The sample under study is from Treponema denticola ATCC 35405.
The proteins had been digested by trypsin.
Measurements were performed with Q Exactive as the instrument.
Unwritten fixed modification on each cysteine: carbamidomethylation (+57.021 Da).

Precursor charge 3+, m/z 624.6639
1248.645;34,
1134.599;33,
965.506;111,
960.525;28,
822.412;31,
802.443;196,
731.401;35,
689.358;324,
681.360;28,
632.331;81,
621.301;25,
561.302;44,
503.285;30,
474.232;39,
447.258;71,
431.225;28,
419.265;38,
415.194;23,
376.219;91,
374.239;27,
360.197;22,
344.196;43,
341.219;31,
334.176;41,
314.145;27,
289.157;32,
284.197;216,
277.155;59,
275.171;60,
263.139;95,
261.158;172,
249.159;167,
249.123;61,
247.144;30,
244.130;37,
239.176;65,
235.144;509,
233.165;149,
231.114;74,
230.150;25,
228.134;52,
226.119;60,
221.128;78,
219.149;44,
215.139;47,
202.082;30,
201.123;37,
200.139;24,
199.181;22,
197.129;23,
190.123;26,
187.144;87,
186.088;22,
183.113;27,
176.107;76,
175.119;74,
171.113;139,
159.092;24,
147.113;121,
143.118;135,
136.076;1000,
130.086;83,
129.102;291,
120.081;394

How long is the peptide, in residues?
16 residues in total.

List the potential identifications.
YVFTLNSSTKVEELNK
How sure: near certain, 99%

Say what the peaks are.
147.113  y1
261.158  y2
374.239  y3
503.285  y4
632.331  y5
731.401  y6
960.525  y8
1134.599  y10
1248.645  y11
681.360  y12++
263.139  b2
129.102  y1-H2O
130.086  y1-NH3
244.130  y2-NH3
235.144  a2
187.144  int TL-CO
197.129  int TL-H2O
200.139  int LN-CO
202.082  int NS
215.139  int TL
219.149  int VF-CO
221.128  int FT-CO
228.134  int LN
230.150  int TK
231.114  int FT-H2O
247.144  int VF
249.123  int FT
120.081  immonium F
136.076  immonium Y

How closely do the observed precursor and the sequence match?
The error is +1.2 ppm, given a calculated m/z of 624.6632.